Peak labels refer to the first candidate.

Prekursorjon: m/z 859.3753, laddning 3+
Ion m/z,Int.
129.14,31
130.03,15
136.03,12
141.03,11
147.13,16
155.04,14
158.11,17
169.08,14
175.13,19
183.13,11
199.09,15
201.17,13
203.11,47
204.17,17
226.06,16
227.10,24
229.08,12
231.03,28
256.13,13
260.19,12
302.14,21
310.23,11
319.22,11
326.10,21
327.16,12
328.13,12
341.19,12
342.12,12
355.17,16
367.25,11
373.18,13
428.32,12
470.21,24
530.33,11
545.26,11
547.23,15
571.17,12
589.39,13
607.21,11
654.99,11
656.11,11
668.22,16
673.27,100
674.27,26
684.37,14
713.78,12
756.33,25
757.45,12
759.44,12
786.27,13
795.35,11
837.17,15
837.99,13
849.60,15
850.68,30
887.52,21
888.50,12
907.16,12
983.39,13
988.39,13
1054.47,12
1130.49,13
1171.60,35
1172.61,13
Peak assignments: {"y1-H2O": 129.14, "a2": 141.03, "y1": 147.13, "b2": 169.08, "y2": 204.17, "b3": 256.13, "y5²⁺": 260.19, "y3-NH3": 302.14, "y3": 319.22, "y7": 673.27, "y7 M+1": 674.27, "b7": 756.33, "b7 M+1": 757.45, "y9": 887.52, "y9 M+1": 888.50, "y10": 988.39}
Candidate peptides:
1) APSENWAM(+15.99)EGGTDPETTLPGAEDGK - 99%
Molecular formula: C107H162N28O44S
Monoisotopic mass: 2575.1020 Da
Error: +0.8 ppm
Taxon: Mus musculus
Residues whose order the peaks leave open: A1-P2, E4-A7, M8-E15, T17-L18, P19-G20, A21-E22

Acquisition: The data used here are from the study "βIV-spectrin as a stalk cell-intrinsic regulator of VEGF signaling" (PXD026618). Species of origin: Mus musculus. Cell lysates in-gel digested with trypsin or in-solution digested with sequential TiO2/Fe-NTA phosphopeptide enrichment (n=3 per group); nanoLC-ESI-MS/MS positive mode on Orbitrap Fusion Lumos; Mascot/Scaffold search, Progenesis label-free quantification. Sample conditions: material: endothelial cells. Which instrument? Orbitrap Fusion Lumos. Fragment masses are of low resolution, good to about 0.5 m/z.